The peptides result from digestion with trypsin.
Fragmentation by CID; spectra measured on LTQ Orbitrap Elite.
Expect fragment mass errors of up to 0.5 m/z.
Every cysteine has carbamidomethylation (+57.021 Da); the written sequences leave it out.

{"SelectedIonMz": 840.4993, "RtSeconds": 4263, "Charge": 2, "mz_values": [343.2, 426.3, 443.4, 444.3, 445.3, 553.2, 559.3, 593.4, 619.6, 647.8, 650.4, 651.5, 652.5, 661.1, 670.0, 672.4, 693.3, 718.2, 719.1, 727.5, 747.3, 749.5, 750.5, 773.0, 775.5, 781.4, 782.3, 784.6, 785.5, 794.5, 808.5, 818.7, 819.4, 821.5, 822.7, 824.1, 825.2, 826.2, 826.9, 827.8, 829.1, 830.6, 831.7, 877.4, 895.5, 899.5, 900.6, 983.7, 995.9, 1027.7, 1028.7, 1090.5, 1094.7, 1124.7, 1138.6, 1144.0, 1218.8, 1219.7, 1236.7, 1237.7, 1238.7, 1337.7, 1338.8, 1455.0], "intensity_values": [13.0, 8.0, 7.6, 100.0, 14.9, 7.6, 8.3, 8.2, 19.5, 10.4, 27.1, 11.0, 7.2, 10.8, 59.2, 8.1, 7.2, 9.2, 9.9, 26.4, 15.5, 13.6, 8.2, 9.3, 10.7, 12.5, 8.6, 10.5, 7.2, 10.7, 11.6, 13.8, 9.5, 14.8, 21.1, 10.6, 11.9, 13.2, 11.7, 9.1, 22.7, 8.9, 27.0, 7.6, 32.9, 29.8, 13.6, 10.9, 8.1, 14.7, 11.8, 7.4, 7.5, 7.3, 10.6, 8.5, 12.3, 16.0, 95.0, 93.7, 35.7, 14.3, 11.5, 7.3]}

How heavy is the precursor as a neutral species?
1678.984 Da, calculated as (m/z − 1.00728) × 2.

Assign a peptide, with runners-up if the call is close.
  LLDTPIKNLLDTPVK, 99%

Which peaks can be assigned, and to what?
343.2 → y3+
426.3 → y4-H2O+
443.4 → b4+
444.3 → y4+
445.3 → y4+ isotope
559.3 → y5+
619.6 → y11++
670.0 → y12++
672.4 → y6+
727.5 → y13++
781.4 → b7+
831.7 → precursor-H2O++
877.4 → b8-H2O+
895.5 → b8+
899.5 → y8+
900.6 → y8+ isotope
1027.7 → y9+
1028.7 → y9+ isotope
1218.8 → b11-H2O+
1219.7 → y11-H2O+ or b11-NH3+
1236.7 → b11+
1237.7 → y11+
1238.7 → y11+ isotope
1337.7 → b12+
1338.8 → y12+